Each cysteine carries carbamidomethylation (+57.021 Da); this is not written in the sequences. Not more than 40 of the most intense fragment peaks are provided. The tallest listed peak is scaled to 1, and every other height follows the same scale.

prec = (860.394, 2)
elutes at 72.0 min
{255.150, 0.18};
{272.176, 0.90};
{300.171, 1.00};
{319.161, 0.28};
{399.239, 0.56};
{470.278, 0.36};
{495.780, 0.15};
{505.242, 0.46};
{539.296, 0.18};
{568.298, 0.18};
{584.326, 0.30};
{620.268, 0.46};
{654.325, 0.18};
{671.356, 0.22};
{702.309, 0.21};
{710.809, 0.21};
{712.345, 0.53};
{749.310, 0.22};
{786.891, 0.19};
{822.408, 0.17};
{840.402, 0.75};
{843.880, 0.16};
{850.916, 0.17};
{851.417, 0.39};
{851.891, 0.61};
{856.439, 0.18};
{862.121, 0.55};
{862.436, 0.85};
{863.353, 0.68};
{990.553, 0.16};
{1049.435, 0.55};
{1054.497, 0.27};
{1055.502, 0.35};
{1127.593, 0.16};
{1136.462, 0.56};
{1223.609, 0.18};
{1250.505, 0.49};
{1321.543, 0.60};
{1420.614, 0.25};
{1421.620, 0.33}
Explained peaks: {"300.171": "b2", "272.176": "a2", "840.402": "b7-NH3", "863.353": "y7", "1321.543": "y11", "399.239": "b3", "1136.462": "y9", "1049.435": "y8", "1250.505": "y10", "505.242": "y4", "620.268": "y5", "470.278": "b4", "1421.620": "y12 M+1", "584.326": "b5", "319.161": "y3", "1420.614": "y12", "671.356": "b6", "749.310": "y6", "710.809": "y12++", "654.325": "b6-NH3"}
Match: WLVANSWNEDWGDK
Probability correct: 0.99
PTMs: none | Molecular formula: C79H106N20O24 | Calculated mass: 1718.7689 Da | Matched intensity: 62% | Cleavage: one end was not made by the enzyme | Residues the ladder does not order: W1-L2, G12-K14

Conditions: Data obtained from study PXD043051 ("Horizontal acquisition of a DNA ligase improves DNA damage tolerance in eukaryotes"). Origin (species): Adineta vaga. Recorded for this sample: material: whole animal soluble protein extract. Enzyme: trypsin. The measurements were made on timsTOF Pro.